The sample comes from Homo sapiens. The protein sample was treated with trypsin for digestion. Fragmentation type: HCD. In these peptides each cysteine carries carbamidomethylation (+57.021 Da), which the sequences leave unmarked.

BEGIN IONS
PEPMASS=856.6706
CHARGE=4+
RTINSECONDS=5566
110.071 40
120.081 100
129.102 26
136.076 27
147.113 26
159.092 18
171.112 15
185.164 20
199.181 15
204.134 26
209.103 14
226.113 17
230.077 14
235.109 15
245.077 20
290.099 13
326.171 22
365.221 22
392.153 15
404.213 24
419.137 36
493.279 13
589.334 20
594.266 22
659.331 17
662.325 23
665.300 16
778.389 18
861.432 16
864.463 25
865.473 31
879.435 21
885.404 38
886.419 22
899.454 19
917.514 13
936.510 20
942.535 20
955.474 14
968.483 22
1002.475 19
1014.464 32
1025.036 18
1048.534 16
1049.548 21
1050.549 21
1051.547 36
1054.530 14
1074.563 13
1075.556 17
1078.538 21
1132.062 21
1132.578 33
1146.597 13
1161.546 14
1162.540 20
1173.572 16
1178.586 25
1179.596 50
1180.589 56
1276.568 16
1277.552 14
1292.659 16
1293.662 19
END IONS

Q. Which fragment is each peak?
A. 147.113 = y1 | 365.221 = y3 | 493.279 = y4 | 885.404 = y7 | 1014.464 = y8 | 1161.546 = y9 | 1276.568 = y10 | 1173.572 = y20^2 | 230.077 = b2 | 594.266 = b5 | 665.300 = b6 | 778.389 = b7 | 879.435 = b8 | 1078.538 = b10 | 662.325 = b13^2 | 861.432 = b16^2 | 968.483 = b18^2 | 1025.036 = b19^2 | 1074.563 = b20^2 | 1132.062 = b21^2 | 129.102 = y1-18 | 110.071 = Imm-H | 120.081 = Imm-F | 136.076 = Imm-Y | 1162.540 = y9+i

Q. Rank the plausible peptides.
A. NDNIHALTAQGTSELRVDLVDFEDNYQFAK
Probability correct: 99%

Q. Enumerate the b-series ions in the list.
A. b2, b5, b6, b7, b8, b10, b13, b16, b18, b19, b20 and b21.

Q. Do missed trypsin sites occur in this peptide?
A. The peptide has 1, after R16.